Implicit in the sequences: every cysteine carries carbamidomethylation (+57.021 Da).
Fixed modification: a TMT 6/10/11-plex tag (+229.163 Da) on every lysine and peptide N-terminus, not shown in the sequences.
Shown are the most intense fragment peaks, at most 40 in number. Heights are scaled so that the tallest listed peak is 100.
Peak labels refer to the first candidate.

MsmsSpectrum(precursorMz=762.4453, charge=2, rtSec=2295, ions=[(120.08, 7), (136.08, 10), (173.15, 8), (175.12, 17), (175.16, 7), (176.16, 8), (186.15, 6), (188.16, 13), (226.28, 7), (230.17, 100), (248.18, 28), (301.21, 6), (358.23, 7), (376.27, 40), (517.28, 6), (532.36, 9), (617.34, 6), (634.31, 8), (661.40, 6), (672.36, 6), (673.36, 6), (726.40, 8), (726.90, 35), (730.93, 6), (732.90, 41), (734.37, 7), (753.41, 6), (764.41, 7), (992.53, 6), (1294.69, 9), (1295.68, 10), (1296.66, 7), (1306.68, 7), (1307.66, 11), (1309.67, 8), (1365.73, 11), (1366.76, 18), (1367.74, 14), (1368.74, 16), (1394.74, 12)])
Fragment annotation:
  120.08 F immonium
  230.17 intact tag
  358.23 b1
  376.27 y1
  532.36 y3
  617.34 b4
  661.40 y4
  764.41 b5
  992.53 b7
Match: QTSAFVEGVK
Estimated probability: 99%
Matched intensity: 34%
Bond coverage: 6 of 9
Source protein: tRNA pseudouridine(38/39) synthase (PUS3, Q9BZE2)
Precursor neutral mass: 1522.876 Da

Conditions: Species sampled: Homo sapiens. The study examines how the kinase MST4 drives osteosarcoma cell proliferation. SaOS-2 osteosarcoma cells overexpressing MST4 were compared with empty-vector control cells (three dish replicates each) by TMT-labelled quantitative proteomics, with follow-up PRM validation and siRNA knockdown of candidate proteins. Enzymatic digestion was performed using trypsin. Spectra were acquired by HCD fragmentation; the instrument was Orbitrap Fusion.